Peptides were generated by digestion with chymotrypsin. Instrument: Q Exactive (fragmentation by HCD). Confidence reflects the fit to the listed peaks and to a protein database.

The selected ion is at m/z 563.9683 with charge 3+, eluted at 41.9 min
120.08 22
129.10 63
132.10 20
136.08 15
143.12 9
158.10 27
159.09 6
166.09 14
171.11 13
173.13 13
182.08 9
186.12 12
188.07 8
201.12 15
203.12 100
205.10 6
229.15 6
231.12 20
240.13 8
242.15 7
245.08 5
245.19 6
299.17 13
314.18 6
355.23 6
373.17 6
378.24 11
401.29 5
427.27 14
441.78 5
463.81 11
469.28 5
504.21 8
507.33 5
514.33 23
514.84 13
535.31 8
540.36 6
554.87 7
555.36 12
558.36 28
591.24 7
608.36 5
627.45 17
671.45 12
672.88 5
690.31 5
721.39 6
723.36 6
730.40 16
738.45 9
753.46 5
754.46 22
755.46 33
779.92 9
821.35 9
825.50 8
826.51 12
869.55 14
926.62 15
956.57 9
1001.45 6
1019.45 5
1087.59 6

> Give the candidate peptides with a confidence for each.
MVDEKMSPTIGKQLL - almost certain

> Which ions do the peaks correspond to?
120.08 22 unknown
129.10 63 unknown
132.10 20 y1
136.08 15 unknown
143.12 9 unknown
158.10 27 unknown
159.09 6 unknown
166.09 14 unknown
171.11 13 unknown
173.13 13 unknown
182.08 9 unknown
186.12 12 unknown
188.07 8 unknown
201.12 15 unknown
203.12 100 a2
205.10 6 unknown
229.15 6 unknown
231.12 20 b2
240.13 8 unknown
242.15 7 unknown
245.08 5 unknown
245.19 6 y2
299.17 13 unknown
314.18 6 internal-GKQ
355.23 6 y3-H2O
373.17 6 internal-DEK
378.24 11 y7-NH3^2
401.29 5 unknown
427.27 14 internal-IGKQ
441.78 5 unknown
463.81 11 unknown
469.28 5 unknown
504.21 8 internal-DEKM
507.33 5 unknown
514.33 23 unknown
514.84 13 unknown
535.31 8 y10-H2O^2
540.36 6 unknown
554.87 7 unknown
555.36 12 unknown
558.36 28 y5
591.24 7 unknown
608.36 5 y11^2
627.45 17 unknown
671.45 12 y6
672.88 5 y12^2
690.31 5 unknown
721.39 6 y13-H2O^2
723.36 6 b13^2
730.40 16 y13^2
738.45 9 unknown
753.46 5 unknown
754.46 22 unknown
755.46 33 y7-NH3
779.92 9 y14^2
821.35 9 b7
825.50 8 unknown
826.51 12 unknown
869.55 14 y8
926.62 15 unknown
956.57 9 y9
1001.45 6 b9-H2O
1019.45 5 b9
1087.59 6 unknown

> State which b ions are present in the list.
b2, b7, b9 and b13.

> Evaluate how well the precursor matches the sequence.
The calculated m/z is 563.9686, so the error is -0.6 ppm.

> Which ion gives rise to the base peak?
The m/z 203.12 peak is a2, meaning the first 2 residues (MV), charge 1+, minus CO.